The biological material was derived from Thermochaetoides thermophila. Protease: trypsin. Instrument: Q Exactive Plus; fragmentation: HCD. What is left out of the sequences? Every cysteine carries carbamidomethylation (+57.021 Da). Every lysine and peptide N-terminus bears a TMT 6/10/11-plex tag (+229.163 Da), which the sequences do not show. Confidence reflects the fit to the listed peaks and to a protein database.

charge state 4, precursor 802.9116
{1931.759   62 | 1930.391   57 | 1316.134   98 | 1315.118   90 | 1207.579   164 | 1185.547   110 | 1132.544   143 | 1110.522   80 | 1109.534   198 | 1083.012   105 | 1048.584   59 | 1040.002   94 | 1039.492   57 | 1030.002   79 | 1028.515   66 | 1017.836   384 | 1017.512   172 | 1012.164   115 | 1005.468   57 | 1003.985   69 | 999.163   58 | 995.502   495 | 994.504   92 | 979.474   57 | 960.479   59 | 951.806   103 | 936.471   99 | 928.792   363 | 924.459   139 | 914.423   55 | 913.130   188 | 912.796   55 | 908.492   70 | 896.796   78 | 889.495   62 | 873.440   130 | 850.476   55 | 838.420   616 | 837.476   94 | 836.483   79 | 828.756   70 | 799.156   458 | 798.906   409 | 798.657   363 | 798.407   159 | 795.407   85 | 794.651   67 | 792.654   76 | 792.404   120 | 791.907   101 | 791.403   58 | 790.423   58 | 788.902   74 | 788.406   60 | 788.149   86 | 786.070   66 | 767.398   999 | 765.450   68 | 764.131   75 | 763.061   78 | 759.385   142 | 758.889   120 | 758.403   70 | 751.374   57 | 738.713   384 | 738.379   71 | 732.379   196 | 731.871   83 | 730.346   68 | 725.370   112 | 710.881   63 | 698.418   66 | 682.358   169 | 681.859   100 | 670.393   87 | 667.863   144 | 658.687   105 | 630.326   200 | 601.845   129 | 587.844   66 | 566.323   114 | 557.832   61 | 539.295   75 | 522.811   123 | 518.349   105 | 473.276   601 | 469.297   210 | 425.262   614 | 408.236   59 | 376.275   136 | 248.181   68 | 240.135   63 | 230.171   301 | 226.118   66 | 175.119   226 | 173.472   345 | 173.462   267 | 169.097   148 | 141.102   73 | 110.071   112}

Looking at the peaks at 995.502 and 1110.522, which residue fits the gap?
The separation is 115.020, consistent with aspartate (D) at residue mass 115.027.

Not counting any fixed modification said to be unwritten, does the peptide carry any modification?
No, nothing to report.

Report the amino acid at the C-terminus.
It is arginine (R).

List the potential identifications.
QDKDVSACTPDGRLPDAAQGQDHLR
Reliability: high

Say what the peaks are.
175.12: y1 +R
425.26: y3 +HL
725.37: y6 +GQD
924.46: y8 +AQ
995.50: y9 +A
1110.52: y10 +D
1207.58: y11 +P
767.40: y14++ +GRL
873.44: y16++ +PD
1003.99: y18++ +CT
1039.49: y19++ +A
1083.01: y20++ +S
1132.54: y21++ +V
912.80: y23+++ +KD
473.28: b4++
522.81: b5++ +V
566.32: b6++ +S
601.85: b7++ +A
681.86: b8++ +C
732.38: b9++ +T
838.42: b11++ +PD
630.33: b13+++ +GR
738.71: b16+++ +LPD
786.07: b18+++ +AA
828.76: b19+++ +Q
928.79: b22+++ +GQD
1012.16: b24+++ +HL
408.24: y3-NH3
758.40: y14-H2O++
758.89: y14-NH3++
936.47: b13-NH3++
798.41: precursor-H2O++++
798.66: precursor-NH3++++
539.30: internal-PDGRL
110.07: imm. H
230.17: cleaved tag
759.39: y14-NH3++ iso1
798.91: precursor-NH3++++ iso1
799.16: precursor-NH3++++ iso2
1040.00: y19++ iso1

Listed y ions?
y1, y3, y6, y8, y9, y10, y11, y14, y16, y18, y19, y20, y21 and y23.